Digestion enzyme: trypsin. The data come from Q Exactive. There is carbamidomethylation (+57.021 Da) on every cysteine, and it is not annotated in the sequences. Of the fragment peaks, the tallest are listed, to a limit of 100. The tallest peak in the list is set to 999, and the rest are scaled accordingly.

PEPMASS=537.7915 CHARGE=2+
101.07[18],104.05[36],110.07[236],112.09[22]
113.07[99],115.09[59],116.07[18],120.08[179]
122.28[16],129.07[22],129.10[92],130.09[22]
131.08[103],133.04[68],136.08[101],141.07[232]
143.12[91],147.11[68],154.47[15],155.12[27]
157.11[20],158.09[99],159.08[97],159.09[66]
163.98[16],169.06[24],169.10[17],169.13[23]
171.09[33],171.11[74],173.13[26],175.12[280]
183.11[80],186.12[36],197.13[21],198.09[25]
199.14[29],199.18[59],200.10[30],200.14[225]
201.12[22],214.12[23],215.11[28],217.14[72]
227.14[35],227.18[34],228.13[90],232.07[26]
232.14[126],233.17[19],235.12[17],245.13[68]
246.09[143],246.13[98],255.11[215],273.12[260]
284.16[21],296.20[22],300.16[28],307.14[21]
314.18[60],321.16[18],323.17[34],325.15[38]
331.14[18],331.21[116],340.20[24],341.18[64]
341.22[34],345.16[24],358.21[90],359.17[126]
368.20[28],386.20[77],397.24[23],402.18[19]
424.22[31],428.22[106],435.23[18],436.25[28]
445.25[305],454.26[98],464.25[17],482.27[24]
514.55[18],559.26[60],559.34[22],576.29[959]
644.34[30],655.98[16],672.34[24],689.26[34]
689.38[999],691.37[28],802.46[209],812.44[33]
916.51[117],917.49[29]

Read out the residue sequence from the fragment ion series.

The uncharged mass of the precursor at m/z 537.7915 (2+) is 1073.568 Da.

y ladder from the C-terminus, baseline water + proton = 19.018:
y1 175.12: +156.10 = R
y2 232.14: +57.02 = G
y3 331.21: +99.07 = V
y4 445.25: +114.04 = N
y5 576.29: +131.04 = M
y6 689.38: +113.09 = L/I
y7 802.46: +113.08 = L/I
y8 916.51: +114.05 = N
Subtract the last y ion from the whole peptide (MH+): 158.07 = tentatively A + S, or G + T, order unknown

We read the b series from the N-terminus, starting from a proton (1.007):
b2 159.08: +158.07 = tentatively A + S, or G + T, order unknown
b3 273.12: +114.04 = N
b4 386.20: +113.08 = L/I

So far the sequence reads <158.07>NLLMNVGR, with masses in place of the unread parts. Each L may be isoleucine.

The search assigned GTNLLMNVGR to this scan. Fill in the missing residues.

The gap of 158.07 is GT, calculated 158.069.
Whole peptide: calculated 1073.565 Da, measured 1073.568.

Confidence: 0.99
Peak labels: 175.12: y1+; 232.14: y2+; 331.21: y3+; 445.25: y4+; 576.29: y5+; 689.38: y6+; 802.46: y7+; 916.51: y8+; 159.08: b2+; 273.12: b3+; 386.20: b4+; 157.11: y1-H2O+; 158.09: y1-NH3+; 215.11: y2-NH3+; 314.18: y3-NH3+; 428.22: y4-NH3+; 559.26: y5-NH3+; 672.34: y6-NH3+; 141.07: b2-H2O+; 255.11: b3-H2O+; 368.20: b4-H2O+; 131.08: a2+; 358.21: a4+; 186.12: int. NV-CO; 199.18: int. LL-CO; 200.14: int. NL-CO; 214.12: int. NV; 217.14: int. LM-CO; 227.18: int. LL; 228.13: int. NL; 245.13: int. LM; 246.09: int. MN; 341.22: int. NLL; 345.16: int. MNV; 359.17: int. LMN; 402.18: int. MNVG; 104.05: imm M; 112.09: imm R-NH3